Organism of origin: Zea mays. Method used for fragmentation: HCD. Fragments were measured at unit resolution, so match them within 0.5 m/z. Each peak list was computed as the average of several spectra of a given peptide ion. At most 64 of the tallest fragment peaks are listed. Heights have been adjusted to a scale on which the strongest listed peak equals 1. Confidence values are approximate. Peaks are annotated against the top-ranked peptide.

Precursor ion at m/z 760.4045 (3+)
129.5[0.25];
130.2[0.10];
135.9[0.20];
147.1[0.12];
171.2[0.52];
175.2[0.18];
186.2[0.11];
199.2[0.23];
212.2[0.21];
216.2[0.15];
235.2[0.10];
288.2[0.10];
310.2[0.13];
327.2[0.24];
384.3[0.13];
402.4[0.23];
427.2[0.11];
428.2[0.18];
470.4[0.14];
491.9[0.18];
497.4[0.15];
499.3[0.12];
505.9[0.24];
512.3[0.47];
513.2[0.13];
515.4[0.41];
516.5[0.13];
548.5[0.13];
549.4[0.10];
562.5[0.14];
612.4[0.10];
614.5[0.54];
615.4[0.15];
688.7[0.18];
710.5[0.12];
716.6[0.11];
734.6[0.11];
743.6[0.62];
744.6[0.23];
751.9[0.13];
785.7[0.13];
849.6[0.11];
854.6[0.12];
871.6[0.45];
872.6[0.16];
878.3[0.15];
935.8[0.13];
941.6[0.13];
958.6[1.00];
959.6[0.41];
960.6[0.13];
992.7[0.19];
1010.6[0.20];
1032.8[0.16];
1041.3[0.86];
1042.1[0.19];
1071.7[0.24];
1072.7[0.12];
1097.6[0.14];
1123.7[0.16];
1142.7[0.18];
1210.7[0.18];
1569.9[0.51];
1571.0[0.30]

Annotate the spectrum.
175.2 y1, 288.2 y2, 402.4 y3, 515.4 y4, 614.5 y5, 743.6 y6, 871.6 y7, 958.6 y8, 1071.7 y9, 1142.7 y10, 1569.9 y14, 785.7 y14^2, 849.6 y15^2, 878.3 y16^2, 935.8 y17^2, 992.7 y18^2, 1041.3 y19^2, 199.2 b2, 710.5 b7, 384.3 y3-H2O, 497.4 y4-H2O, 854.6 y7-NH3, 941.6 y8-NH3, 171.2 a2, 516.5 y4 13C, 615.4 y5 13C, 744.6 y6 13C, 872.6 y7 13C, 959.6 y8 13C, 1072.7 y9 13C, 1571.0 y14 13C

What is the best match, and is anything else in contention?
VVPNDGKPTNDALSQEVLNLR
Estimated confidence: firm
Other possibilities: n/a